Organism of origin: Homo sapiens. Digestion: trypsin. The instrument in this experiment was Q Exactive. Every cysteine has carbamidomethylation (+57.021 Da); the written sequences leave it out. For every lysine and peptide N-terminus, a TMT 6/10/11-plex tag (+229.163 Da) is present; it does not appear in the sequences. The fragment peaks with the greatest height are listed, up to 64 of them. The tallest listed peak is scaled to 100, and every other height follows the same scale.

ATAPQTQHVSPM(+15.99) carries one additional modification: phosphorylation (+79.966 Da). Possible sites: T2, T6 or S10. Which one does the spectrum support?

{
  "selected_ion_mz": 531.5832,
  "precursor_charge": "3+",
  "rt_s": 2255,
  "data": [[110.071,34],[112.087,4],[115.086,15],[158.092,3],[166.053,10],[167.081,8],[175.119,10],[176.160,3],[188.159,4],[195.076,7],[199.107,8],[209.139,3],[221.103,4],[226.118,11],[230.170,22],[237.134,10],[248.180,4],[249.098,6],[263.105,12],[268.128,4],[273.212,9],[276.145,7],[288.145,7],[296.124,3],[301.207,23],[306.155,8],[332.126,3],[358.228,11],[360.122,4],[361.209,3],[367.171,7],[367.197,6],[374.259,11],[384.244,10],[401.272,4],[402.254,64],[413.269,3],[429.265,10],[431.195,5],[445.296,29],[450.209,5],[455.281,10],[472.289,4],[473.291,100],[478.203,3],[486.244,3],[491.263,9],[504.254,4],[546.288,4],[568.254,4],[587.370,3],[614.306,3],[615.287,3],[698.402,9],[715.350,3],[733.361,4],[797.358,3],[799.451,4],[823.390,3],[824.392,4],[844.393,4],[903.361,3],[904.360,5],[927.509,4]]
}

When tested against b6 at 799.451 and b7 at 927.509, the placement at S10 holds and the placement at T6 does not. Evidence: b2 at 402.254, b3 at 473.291 and b5 at 698.402. Fits S10. Does not fit T2. Site assignment: S10 (ATAPQTQHVS(+79.97)PM(+15.99)).

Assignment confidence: 0.99
Peak identities: 473.291 b3; 402.254 b2; 110.071 imm H; 445.296 a3; 301.207 b1; 230.170 whole tag; 263.105 y2; 374.259 a2; 226.118 PQ internal; 384.244 b2-H2O; 166.053 y1; 455.281 b3-H2O; 237.134 HV internal; 698.402 b5; 273.212 a1; 199.107 y2-CH4SO; 367.171 TQH internal; 431.195 y4-H3PO4; 927.509 b7; 568.254 y5-H3PO4; 799.451 b6; 332.126 y3-H3PO4; 209.139 HV-CO internal; 797.358 y7-H3PO4